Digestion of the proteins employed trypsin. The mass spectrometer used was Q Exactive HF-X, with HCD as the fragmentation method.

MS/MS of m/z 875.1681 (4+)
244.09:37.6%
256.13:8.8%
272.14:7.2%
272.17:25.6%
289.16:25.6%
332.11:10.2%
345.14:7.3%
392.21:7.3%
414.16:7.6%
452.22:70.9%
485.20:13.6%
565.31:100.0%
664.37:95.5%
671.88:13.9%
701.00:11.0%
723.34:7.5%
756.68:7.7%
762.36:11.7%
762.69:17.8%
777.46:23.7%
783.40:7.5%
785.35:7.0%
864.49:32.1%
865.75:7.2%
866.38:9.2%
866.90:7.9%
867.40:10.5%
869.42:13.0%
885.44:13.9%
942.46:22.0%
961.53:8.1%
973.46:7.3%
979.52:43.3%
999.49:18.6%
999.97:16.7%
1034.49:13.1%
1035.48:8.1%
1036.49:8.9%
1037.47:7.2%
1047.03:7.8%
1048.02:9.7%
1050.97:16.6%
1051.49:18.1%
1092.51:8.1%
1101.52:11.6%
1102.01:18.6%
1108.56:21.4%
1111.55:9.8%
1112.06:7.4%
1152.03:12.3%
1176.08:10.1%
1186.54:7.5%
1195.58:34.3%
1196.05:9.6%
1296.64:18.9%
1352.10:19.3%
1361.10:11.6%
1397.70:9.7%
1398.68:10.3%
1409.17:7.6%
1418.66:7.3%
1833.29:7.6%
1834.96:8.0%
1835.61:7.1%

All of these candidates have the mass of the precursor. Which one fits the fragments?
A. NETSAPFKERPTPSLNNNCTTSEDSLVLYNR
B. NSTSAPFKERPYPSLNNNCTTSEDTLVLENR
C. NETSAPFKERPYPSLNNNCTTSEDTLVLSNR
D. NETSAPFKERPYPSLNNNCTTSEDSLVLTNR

NETSAPFKERPTPSLNNNCTTSEDSLVLYNR (A). The number of matched b and y ions is 20 for A, 1 for B, 4 for C and 4 for D.

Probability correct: 0.99
Identified fragments: b2 (244.09); int. SAP (256.13); y2-NH3 (272.14); y2 (289.16); int. SED (332.11); b3 (345.14); b4-H2O (414.16); y3 (452.22); b5-H2O (485.20); y4 (565.31); y5 (664.37); b19^3 (701.00); y6 (777.46); y7 (864.49); b16^2 (885.44); b17^2 (942.46); y8 (979.52); b18^2 (999.49); b20-H2O^2 (1092.51); b20^2 (1101.52); y9 (1108.56); b21^2 (1152.03); b22-H2O^2 (1186.54); y10 (1195.58); y11 (1296.64); b25-H2O^2 (1352.10); b25^2 (1361.10); y12 (1397.70)